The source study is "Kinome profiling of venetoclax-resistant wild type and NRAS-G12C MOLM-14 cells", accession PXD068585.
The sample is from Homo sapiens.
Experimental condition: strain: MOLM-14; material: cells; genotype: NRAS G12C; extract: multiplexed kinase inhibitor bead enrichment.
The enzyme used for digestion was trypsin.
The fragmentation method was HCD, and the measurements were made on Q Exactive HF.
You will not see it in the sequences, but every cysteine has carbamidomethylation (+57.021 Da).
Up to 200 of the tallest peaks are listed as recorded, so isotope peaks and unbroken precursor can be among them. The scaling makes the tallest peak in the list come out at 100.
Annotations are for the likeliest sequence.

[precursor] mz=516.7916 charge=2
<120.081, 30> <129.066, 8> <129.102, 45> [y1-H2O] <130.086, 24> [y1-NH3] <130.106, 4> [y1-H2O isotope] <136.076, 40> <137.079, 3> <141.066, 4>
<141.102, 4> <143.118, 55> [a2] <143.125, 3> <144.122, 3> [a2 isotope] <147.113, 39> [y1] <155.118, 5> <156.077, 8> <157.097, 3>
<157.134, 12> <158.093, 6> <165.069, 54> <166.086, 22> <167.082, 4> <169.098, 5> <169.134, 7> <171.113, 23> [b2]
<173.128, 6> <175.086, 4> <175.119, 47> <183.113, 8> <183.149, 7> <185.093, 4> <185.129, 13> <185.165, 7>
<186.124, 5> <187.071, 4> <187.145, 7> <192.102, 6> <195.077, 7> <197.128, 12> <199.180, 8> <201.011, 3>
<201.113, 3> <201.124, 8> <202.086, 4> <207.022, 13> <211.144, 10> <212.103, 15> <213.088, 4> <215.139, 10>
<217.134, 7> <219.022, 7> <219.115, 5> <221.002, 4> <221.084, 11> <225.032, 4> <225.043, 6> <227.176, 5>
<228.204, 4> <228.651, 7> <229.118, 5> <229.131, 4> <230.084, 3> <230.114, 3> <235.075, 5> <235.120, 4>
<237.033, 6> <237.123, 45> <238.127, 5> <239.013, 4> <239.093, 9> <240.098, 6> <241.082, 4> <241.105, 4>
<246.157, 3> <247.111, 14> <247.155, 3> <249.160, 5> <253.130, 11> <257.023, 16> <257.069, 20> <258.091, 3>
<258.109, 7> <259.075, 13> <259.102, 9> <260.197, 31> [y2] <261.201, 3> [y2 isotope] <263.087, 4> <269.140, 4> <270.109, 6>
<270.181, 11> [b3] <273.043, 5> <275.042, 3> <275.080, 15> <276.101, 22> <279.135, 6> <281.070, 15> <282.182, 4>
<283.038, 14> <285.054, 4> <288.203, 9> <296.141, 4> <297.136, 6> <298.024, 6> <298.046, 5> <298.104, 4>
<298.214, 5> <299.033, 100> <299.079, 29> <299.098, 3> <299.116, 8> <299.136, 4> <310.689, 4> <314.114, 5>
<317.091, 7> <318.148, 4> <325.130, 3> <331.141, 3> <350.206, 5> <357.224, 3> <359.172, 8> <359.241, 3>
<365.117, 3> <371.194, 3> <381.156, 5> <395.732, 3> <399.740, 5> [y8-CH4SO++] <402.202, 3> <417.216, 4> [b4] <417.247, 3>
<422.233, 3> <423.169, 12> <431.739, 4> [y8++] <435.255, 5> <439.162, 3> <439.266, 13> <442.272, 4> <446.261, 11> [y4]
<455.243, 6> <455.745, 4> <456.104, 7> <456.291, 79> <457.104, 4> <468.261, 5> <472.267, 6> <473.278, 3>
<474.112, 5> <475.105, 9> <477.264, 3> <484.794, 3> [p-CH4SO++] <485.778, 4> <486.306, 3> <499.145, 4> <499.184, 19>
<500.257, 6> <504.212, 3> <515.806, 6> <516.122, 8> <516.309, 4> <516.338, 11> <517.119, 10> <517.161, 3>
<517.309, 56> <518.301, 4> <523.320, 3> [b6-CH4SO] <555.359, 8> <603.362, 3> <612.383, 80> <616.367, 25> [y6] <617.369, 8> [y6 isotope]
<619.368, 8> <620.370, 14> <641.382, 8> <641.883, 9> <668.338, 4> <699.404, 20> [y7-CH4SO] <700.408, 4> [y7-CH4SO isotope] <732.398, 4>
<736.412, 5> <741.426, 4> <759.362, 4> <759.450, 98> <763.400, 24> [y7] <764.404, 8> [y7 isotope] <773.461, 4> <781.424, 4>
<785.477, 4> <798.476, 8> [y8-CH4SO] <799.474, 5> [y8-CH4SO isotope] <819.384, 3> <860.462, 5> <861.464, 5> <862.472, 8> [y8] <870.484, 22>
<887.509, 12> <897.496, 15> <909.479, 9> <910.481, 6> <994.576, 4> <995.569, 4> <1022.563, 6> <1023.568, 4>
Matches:
1) GLVM[Oxidation]VAGELK - 99%
Modified residues: oxidation on M4 | Molecular formula: C45H81N11O14S | Calculated mass: 1031.5685 Da | Error: +0.1 ppm | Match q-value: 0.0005 | From protein: LIM domain kinase 1 (LIMK1, P53667) | Protein positions: 94-103 | Taxon: Homo sapiens | Residues whose order the peaks leave open: G1-L2, V5-A6, G7-E8
Likely interfering peptide: M[Oxidation]QFGVPLAR [z=2] - y1 175.119, y2 246.157, b2 276.101, y3 359.241, b3 423.169, y4 456.291, y5 555.359, y6 612.383, y7 759.450, y8 887.509